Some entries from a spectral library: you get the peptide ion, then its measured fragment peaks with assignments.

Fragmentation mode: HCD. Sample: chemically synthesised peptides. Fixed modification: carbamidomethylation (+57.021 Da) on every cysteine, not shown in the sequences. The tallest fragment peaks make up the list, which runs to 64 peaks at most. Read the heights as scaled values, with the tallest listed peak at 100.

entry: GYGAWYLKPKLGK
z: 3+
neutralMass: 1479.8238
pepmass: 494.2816
x: [129.102, 136.076, 159.092, 193.097, 204.134, 221.092, 278.113, 315.145, 420.919, 473.808, 474.933, 475.274, 478.209, 482.603, 488.280, 542.366, 557.842, 563.297, 566.848, 591.292, 602.366, 616.832, 621.872, 630.877, 656.841, 670.461, 783.545, 946.609]
int: [3.8, 11.2, 2.1, 47.5, 1.2, 9.2, 2.9, 2.3, 1.0, 2.8, 1.3, 7.3, 1.7, 2.3, 3.1, 4.7, 1.1, 1.0, 8.5, 1.8, 5.1, 1.0, 7.6, 100.0, 1.6, 2.6, 2.5, 1.4]
ion: ["y1-H2O", "imm. Y", "imm. W", "a2", "y2", "b2", "b3", "internal-GAW", "y11 3+", "y8 2+", null, "y12 3+", "internal-YGAW", null, "p-H2O 3+", "y5", null, null, "y9 2+", null, "y10 2+", null, null, "y11 2+", null, "y6", "y7", "y8"]
ID confidence: 99%